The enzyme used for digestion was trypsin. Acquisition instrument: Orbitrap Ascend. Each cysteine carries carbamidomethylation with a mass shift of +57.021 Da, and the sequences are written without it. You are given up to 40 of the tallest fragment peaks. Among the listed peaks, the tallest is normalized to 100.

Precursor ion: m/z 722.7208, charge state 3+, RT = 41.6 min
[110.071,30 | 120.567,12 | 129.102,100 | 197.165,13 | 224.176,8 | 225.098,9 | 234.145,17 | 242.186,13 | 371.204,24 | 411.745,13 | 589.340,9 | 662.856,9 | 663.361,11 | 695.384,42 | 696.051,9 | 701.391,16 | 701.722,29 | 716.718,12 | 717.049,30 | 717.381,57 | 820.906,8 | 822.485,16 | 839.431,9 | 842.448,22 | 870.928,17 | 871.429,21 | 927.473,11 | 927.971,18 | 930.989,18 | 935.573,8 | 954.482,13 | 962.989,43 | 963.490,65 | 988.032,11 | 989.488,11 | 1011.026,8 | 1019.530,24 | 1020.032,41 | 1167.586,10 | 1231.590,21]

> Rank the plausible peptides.
1. KLALTASHINQM[+15.9949]FPNIHSK [0.99]

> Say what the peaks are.
y1-H2O 129.102
y17²⁺ 13C 963.490
precursor-NH3³⁺ 13C 717.381
y17²⁺ 962.989
y6 695.384
y18²⁺ 13C 1020.032
H immonium 110.071
precursor-NH3³⁺ 717.049
precursor-CH4SO³⁺ 13C 701.722
y18²⁺ 1019.530
y3 371.204
y7 842.448
y10 1231.590
y15²⁺ 13C 871.429
y16²⁺ 13C 927.971
y17-CH4SO²⁺ 930.989
y2 234.145
y15²⁺ 870.928
b8 822.485
precursor-CH4SO³⁺ 701.391
y17-NH3²⁺ 954.482
b8²⁺ 411.745
b2 242.186
precursor-H2O³⁺ 716.718
y8 989.488
b12²⁺ 13C 663.361
y16²⁺ 927.473
y10-CH4SO 1167.586
b12²⁺ 662.856
b11²⁺ 589.340
internal SH 225.098
y18-NH3²⁺ 1011.026
b9 935.573
b2-H2O 224.176

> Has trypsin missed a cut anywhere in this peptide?
1: after K1.

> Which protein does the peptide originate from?
Condensin complex subunit dpy-26 (dpy-26, G5EGE9), residues 958 to 976.

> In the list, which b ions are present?
b2, b8, b9, b11 and b12.

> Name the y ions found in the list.
y2, y3, y6, y7, y8, y10, y15, y16, y17 and y18.